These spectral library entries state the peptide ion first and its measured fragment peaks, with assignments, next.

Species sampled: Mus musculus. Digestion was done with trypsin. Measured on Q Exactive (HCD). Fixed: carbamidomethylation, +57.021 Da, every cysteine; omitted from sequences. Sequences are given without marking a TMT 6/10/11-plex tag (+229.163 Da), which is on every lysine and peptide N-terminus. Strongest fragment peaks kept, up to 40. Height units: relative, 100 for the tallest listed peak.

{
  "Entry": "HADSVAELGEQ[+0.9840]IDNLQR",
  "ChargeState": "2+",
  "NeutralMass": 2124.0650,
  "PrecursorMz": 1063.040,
  "mz_array": [110.072, 173.150, 175.119, 175.156, 176.160, 186.153, 188.160, 230.170, 268.140, 269.124, 286.151, 303.178, 339.234, 367.229, 376.275, 410.271, 416.262, 438.267, 455.293, 470.241, 513.278, 530.305, 553.293, 622.315, 640.326, 645.332, 711.400, 721.380, 739.394, 758.413, 810.431, 887.458, 939.475, 1052.550, 1073.522, 1186.608, 1386.681, 1387.692, 1572.786, 1573.786],
  "intensity_array": [11, 7, 27, 9, 15, 7, 10, 100, 5, 6, 8, 5, 25, 46, 8, 5, 5, 15, 5, 10, 12, 79, 80, 9, 24, 5, 11, 7, 13, 10, 13, 8, 23, 7, 7, 9, 6, 7, 12, 14],
  "annotation": ["imm. H", "", "y1", "", "", "", "", "intact tag", "", "", "y2-NH3", "y2", "a1", "b1", "", "a2", "y3", "b2", "", "", "y4-NH3", "y4", "b3", "b4-H2O", "b4", "y5", "a5", "b5-H2O", "b5", "y6", "b6", "y7", "b7", "b8", "y9", "y10", "y12", "y12 M+1", "y14", "y14 M+1"]
}
Chance of being right: 0.99

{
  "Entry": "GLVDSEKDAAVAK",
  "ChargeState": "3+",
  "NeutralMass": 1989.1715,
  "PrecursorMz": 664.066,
  "mz_array": [110.072, 136.076, 173.150, 175.119, 176.160, 186.153, 188.160, 230.170, 248.181, 287.192, 289.162, 319.173, 372.281, 376.276, 400.276, 447.313, 455.220, 499.345, 531.252, 546.382, 580.876, 585.276, 614.372, 617.420, 644.338, 651.869, 681.389, 687.388, 688.455, 688.912, 689.364, 722.906, 772.441, 803.488, 830.447, 909.025, 916.532, 917.033, 918.036, 1147.612],
  "intensity_array": [30, 12, 7, 8, 7, 7, 9, 100, 6, 23, 9, 21, 14, 36, 25, 37, 6, 13, 8, 16, 8, 6, 55, 10, 9, 43, 8, 13, 29, 28, 6, 19, 10, 6, 8, 9, 8, 22, 31, 6],
  "annotation": ["", "", "", "", "", "", "", "intact tag", "", "b1", "", "", "a2", "y1", "b2", "y2", "", "b3", "", "y3", "y7 2+", "", "b4", "y4", "", "b8 2+", "", "b9 2+", "y5", "y9 2+", "internal-DSEK", "b10 2+", "b11 2+", "y6", "b6", "", "", "", "", ""]
}
Chance of being right: 0.99